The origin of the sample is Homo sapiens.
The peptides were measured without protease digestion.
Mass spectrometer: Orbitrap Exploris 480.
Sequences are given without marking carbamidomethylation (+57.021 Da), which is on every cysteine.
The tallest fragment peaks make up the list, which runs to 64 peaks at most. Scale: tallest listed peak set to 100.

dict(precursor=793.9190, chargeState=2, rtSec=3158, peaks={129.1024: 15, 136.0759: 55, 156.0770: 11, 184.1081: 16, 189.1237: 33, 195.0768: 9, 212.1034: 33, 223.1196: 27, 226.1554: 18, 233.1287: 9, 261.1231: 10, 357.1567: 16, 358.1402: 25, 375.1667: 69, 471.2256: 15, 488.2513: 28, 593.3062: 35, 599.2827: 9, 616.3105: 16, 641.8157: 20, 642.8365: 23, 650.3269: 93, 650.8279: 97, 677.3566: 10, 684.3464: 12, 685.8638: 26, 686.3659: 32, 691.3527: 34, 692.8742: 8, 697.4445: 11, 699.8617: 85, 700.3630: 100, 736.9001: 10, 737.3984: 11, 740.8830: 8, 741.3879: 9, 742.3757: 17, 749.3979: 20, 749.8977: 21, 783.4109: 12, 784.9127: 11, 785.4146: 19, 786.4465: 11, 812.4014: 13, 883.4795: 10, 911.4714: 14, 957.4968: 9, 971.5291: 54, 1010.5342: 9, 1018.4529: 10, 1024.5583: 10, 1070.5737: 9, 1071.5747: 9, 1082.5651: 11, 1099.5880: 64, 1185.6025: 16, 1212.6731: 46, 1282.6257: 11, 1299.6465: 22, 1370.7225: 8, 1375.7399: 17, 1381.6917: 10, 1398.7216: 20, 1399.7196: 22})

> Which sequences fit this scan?
NPYLQGQRLDNVVA
Confidence: almost certain

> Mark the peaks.
136.08 Imm-Y
184.11 a2
189.12 y2
195.08 b2-NH3
212.10 b2
233.13 internal PY-CO
261.12 internal PY
357.16 b3-H2O
358.14 b3-NH3
375.17 b3
471.23 b4-NH3
488.25 b4
593.31 b10^2
599.28 b5-NH3
616.31 b5
641.82 b11-NH3^2
650.33 b11^2
650.83 b11^2 iso1
691.35 b12-NH3^2
699.86 b12^2
700.36 b12^2 iso1
736.90 y13^2
737.40 y13^2 iso1
740.88 b13-NH3^2
741.39 b13-NH3^2 iso1
749.40 b13^2
749.90 b13^2 iso1
784.91 precursor-H2O^2
785.41 precursor-H2O^2 iso1
786.45 y7
957.50 b8
971.53 y9
1070.57 b9
1071.57 b9 iso1
1082.57 y10-NH3
1099.59 y10
1185.60 b10
1212.67 y11
1282.63 b11-NH3
1299.65 b11
1370.72 a12
1375.74 y12
1381.69 b12-NH3
1398.72 b12
1399.72 b12 iso1

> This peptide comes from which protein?
Neuroendocrine protein 7B2 (SCG5, P05408), residues 184 to 197.

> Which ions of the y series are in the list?
y2, y7, y9, y10, y11, y12 and y13.